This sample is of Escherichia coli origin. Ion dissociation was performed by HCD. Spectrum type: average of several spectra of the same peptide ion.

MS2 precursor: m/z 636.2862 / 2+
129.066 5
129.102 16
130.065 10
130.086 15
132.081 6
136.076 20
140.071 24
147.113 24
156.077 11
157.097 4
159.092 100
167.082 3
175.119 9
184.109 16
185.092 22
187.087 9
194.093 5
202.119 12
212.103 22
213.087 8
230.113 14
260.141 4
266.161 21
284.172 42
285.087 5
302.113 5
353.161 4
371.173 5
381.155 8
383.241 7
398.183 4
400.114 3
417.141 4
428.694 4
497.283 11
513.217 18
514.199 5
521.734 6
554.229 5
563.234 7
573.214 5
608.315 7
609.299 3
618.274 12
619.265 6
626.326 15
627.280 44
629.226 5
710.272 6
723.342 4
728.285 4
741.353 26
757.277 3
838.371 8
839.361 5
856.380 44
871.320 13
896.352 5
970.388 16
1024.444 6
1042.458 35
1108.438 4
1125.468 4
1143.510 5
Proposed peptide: QTWDDENVHK
Posterior probability: 99%
Close rivals: none
Molecular formula: C54H78N16O20
Theoretical neutral mass: 1270.5578 Da
Matched intensity: 72%
Backbone bonds with an ion: 9 of 9
Fragment assignments:
y(1) 147.11
y(2) 284.17
y(3) 383.24
y(4) 497.28
y(5) 626.33
y(6) 741.35
y(7) 856.38
y(7)²⁺ 428.69
y(8) 1042.46
y(8)²⁺ 521.73
y(9) 1143.51
b(2) 230.11
b(9) 1125.47
b(9)²⁺ 563.23
y(1)-H2O 129.10
y(1)-NH3 130.09
y(2)-H2O 266.16
y(5)-H2O 608.32
y(5)-NH3 609.30
y(6)-H2O 723.34
y(7)-H2O 838.37
y(7)-NH3 839.36
y(8)-H2O 1024.44
b(2)-H2O 212.10
b(2)-NH3 213.09
b(3)-H2O 398.18
b(4)-NH3 514.20
b(5)-NH3 629.23
b(6)-H2O 757.28
b(7)-H2O 871.32
b(8)-H2O 970.39
b(9)-NH3 1108.44
b(9)-H2O²⁺ 554.23
a(2) 202.12
precursor-H2O²⁺ 627.28
WD internal 302.11
WDD internal 417.14
W immonium 159.09